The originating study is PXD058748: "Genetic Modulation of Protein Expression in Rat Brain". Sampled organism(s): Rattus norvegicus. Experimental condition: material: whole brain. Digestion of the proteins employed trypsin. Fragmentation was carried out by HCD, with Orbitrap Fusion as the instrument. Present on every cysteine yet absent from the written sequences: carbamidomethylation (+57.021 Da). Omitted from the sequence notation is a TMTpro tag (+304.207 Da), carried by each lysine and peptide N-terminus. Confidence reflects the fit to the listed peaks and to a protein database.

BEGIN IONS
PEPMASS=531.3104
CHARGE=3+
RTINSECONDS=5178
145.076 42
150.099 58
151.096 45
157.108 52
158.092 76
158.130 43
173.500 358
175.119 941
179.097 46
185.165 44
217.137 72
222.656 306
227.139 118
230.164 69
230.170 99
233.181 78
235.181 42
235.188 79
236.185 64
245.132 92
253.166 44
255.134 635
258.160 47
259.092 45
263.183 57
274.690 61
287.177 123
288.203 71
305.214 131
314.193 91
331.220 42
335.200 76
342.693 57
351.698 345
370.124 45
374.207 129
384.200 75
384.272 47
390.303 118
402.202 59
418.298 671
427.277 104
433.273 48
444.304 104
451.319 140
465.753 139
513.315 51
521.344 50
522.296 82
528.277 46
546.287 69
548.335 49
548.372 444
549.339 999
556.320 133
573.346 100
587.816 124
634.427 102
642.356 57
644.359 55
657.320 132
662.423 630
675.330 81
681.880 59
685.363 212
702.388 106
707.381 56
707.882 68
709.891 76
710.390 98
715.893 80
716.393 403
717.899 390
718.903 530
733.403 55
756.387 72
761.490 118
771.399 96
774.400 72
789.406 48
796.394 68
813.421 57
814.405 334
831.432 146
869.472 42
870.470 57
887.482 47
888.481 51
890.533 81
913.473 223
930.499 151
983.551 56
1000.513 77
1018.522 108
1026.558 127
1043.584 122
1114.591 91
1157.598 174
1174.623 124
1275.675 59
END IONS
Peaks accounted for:
y1	175.119
y2	331.220
y3	444.304
y3++	222.656
y4	573.346
y4++	287.177
y5	702.388
y5++	351.698
y6	831.432
y7	930.499
y7++	465.753
y8	1043.584
y8++	522.296
y9	1174.623
y9++	587.816
b1	418.298
b2	549.339
b3	662.423
b4	761.490
b5	890.533
y1-H2O	157.108
y1-NH3	158.092
y2-NH3	314.193
y3-NH3	427.277
y4-NH3	556.320
y5-NH3	685.363
y5-H2O++	342.693
y6-H2O	813.421
y6-NH3	814.405
y7-NH3	913.473
y8-NH3	1026.558
y9-NH3	1157.598
a1	390.303
a2	521.344
a3	634.427
int(ML-CO)	217.137
int(ML)	245.132
int(EE)	259.092
int(EELR)	528.277
cleaved tag	305.214
ID: LMLVEEELRR - 0.99
Calculated monoisotopic mass: 1590.9088 Da | Error: +0.4 ppm | Share of listed intensity explained: 55% | Residues the ladder does not order: none